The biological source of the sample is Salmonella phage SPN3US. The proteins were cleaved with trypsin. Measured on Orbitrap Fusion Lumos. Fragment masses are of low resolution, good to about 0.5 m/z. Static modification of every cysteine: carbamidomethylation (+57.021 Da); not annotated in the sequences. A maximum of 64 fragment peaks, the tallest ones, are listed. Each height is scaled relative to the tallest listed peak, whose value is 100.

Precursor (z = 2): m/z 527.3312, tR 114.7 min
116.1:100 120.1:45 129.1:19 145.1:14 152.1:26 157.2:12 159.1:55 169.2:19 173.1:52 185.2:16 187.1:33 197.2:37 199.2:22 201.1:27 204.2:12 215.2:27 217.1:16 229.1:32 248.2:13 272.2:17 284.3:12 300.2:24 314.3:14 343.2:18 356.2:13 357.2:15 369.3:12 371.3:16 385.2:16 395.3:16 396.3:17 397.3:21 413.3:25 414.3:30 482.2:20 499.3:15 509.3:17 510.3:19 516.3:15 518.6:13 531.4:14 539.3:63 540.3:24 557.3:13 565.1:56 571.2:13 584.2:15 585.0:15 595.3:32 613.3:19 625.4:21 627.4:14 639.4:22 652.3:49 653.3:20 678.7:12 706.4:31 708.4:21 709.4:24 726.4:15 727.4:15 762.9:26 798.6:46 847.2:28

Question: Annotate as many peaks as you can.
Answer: y_1 116.1, y_2 229.1, b_2 201.1, b_3 272.2, b_4 371.3, b_6 613.3, b_7 726.4, b_6-H2O 595.3, b_7-H2O 708.4, a_2 173.1, a_4 343.2, precursor-H2O++ 518.6

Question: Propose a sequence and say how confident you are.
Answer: SIAVLELVLP, almost certain, 99%

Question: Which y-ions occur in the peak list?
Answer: y1 and y2.

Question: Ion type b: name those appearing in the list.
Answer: b2, b3, b4, b6 and b7.

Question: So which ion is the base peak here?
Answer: The signal at m/z 116.1 corresponds to y_1, namely the last residue (P), charge 1+.